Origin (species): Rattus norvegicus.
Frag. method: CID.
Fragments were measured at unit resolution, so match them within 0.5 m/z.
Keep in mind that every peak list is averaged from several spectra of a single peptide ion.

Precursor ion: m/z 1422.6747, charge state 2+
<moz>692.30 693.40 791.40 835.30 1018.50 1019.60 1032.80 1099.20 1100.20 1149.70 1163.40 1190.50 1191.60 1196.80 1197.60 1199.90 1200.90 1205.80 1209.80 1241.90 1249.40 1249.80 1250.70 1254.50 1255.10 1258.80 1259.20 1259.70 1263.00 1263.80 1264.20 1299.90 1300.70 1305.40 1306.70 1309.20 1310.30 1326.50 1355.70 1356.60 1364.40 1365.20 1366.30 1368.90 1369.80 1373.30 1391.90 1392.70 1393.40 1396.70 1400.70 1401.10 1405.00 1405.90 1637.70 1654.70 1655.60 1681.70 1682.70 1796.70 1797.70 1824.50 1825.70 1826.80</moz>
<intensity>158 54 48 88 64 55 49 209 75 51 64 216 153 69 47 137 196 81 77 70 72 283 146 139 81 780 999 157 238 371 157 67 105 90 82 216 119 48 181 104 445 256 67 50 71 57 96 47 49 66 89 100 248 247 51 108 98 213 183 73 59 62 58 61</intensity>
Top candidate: NLTPGYTATEDTFKDTANLVKEDSDV (very strong)
Mods: none; Elemental formula: C122H190N30O48; Theoretical neutral mass: 2843.3349 Da; Share of listed intensity explained: 38%
Ion assignments: 692.30 y6+, 693.40 y6+ 13C, 791.40 y7+, 1018.50 y9+, 1163.40 b11+, 1190.50 y11+, 1191.60 y11+ 13C, 1205.80 b22++, 1258.80 y23++, 1263.00 b23++, 1305.40 y12+, 1306.70 b24++, 1309.20 y24++, 1364.40 b25++, 1637.70 b15-NH3+, 1654.70 b15+, 1655.60 b15+ 13C, 1681.70 y15+, 1682.70 y15+ 13C, 1796.70 y16+, 1797.70 y16+ 13C